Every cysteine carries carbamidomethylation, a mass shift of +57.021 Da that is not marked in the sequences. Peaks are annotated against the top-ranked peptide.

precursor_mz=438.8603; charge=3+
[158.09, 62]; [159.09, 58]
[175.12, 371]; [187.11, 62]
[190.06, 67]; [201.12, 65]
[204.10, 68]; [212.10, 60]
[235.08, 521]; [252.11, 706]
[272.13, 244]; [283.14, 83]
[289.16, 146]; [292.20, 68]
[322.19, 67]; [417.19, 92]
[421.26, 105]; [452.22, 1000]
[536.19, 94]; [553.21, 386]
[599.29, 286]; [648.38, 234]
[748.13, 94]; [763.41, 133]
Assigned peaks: 158.09 (y1-NH3); 159.09 (immonium W); 175.12 (y1); 235.08 (b2-NH3); 252.11 (b2); 272.13 (y2-NH3); 289.16 (y2); 452.22 (y3); 536.19 (b4-NH3); 553.21 (b4); 599.29 (y4)
Top hit: NHWDYFYNR
Confidence in the match: 99%
Mods: none; Error: +1.0 ppm; Measured neutral mass: 1313.559 Da

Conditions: Sample conditions: organism: marine phytoplankton community (marine metagenome); material: seawater particulate biomass on GFF filter; setting: coastal Antarctic surface ocean, shipboard incubation; treatment: unamended control. The sample was digested using trypsin. Mass spectrometer: Orbitrap Fusion.